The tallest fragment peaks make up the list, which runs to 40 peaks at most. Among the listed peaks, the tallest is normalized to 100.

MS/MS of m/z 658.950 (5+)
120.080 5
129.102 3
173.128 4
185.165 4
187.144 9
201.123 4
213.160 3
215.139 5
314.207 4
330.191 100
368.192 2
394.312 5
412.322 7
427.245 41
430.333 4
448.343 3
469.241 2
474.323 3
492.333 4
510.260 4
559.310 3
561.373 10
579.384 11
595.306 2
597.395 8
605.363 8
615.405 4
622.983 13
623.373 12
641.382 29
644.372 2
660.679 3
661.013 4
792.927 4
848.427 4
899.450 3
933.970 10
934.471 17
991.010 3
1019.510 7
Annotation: 1019.510 (y9), 510.260 (y9^2), 933.970 (y17^2), 622.983 (y17^3), 660.679 (y18^3 +I), 201.123 (b2 +VT), 899.450 (b10), 129.102 (y1-H2O), 848.427 (y15-NH3^2), 173.128 (a2), 661.013 (y18^3+i), 934.471 (y17^2+i)
Assignment: VTVETTPGGGVTIVIPGHENVTLPHEMAHAVK
Posterior probability: 0.60
Precursor neutral mass: 3289.714 Da

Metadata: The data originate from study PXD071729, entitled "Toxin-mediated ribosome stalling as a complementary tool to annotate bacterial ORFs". Sampled organism(s): Mycobacterium tuberculosis H37Rv. Digestion was done with trypsin. Instrument for these spectra: Orbitrap Eclipse.